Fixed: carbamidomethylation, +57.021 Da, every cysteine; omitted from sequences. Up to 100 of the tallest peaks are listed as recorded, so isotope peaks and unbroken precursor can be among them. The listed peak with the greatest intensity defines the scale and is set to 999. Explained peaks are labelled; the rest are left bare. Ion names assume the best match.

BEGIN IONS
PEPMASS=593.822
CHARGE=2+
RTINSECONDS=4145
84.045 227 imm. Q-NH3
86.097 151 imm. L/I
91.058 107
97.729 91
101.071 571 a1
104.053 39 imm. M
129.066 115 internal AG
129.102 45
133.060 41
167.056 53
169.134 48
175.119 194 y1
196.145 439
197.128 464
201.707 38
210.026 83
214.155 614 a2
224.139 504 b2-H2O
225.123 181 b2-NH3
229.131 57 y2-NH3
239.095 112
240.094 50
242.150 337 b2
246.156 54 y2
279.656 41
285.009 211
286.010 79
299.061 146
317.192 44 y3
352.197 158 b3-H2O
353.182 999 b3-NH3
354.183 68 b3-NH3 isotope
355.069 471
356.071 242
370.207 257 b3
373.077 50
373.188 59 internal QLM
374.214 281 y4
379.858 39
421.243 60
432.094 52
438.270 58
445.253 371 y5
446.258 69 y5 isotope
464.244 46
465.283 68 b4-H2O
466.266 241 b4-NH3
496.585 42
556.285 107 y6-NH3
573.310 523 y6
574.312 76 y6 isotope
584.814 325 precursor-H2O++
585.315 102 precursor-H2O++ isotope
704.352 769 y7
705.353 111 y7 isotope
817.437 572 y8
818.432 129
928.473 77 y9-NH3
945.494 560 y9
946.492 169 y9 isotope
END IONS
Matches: {"QLQLMQAGAAR": 0.99}
Molecular formula: C49H87N17O15S; Calculated mass: 1185.6288 Da; Bond coverage: 9 of 10; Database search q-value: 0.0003; Observed mass: 1185.629 Da

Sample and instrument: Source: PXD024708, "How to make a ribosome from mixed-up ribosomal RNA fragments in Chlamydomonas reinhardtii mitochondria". Taxon: Chlamydomonas reinhardtii. The digest was prepared with trypsin. Note that the instrument was Q Exactive.